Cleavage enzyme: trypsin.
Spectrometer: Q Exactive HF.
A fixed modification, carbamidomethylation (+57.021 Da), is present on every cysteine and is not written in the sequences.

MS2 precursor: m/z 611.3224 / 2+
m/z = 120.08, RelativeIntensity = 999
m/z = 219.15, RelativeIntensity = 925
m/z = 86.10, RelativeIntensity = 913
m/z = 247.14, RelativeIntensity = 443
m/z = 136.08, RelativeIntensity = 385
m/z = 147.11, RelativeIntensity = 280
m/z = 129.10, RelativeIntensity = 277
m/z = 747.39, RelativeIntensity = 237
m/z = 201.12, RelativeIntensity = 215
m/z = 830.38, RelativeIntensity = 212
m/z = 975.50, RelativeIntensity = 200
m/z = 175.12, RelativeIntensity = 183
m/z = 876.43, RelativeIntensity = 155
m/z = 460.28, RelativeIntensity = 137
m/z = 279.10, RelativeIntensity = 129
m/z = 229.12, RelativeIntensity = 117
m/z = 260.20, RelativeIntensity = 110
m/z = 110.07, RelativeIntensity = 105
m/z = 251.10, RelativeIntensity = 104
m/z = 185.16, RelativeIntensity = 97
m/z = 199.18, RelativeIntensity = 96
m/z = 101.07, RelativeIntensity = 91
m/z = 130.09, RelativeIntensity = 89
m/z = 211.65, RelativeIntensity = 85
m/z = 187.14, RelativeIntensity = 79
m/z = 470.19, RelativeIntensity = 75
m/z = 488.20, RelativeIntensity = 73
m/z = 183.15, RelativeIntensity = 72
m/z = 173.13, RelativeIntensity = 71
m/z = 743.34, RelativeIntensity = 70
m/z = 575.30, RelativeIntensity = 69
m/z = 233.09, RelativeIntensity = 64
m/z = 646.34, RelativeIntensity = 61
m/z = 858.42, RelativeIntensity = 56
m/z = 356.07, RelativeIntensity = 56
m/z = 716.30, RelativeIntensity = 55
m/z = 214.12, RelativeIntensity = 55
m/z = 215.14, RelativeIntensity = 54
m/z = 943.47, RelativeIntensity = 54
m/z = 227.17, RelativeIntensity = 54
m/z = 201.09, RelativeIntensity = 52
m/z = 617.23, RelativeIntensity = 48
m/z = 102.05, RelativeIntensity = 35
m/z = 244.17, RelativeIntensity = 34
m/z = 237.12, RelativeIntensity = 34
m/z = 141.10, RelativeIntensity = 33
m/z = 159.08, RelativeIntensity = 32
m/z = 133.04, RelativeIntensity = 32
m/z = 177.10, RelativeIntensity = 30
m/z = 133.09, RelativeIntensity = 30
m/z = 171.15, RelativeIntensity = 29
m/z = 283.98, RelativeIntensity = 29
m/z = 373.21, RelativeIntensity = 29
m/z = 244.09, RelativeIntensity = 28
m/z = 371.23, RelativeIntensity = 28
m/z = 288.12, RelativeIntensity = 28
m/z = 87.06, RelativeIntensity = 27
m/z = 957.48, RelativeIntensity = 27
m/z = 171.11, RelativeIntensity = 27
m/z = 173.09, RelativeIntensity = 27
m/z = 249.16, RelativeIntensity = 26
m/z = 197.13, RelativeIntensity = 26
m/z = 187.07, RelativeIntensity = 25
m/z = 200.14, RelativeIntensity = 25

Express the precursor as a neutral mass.
A neutral mass of 1220.630 Da follows from (m/z − 1.00728) × 2.

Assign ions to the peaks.
m/z 86.10: imm(L/I)
m/z 102.05: imm(E)
m/z 120.08: imm(F)
m/z 129.10: y1-H2O
m/z 130.09: y1-NH3
m/z 147.11: y1
m/z 159.08: internal AD-CO
m/z 173.09: internal TA
m/z 187.07: internal AD
m/z 201.09: internal AE
m/z 201.12: internal VE-CO
m/z 219.15: a2
m/z 229.12: internal VE
m/z 247.14: b2
m/z 260.20: y2
m/z 288.12: internal TAD
m/z 371.23: y3-H2O
m/z 460.28: y4
m/z 575.30: y5
m/z 646.34: y6
m/z 747.39: y7
m/z 858.42: y8-H2O
m/z 876.43: y8
m/z 957.48: y9-H2O
m/z 975.50: y9

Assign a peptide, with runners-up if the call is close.
- FVVETADAEIK: 99%

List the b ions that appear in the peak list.
b2.

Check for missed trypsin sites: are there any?
Count: 0.

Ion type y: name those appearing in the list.
y1, y2, y4, y5, y6, y7, y8 and y9.

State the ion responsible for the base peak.
The signal at m/z 120.08 corresponds to imm(F), namely the immonium ion of phenylalanine.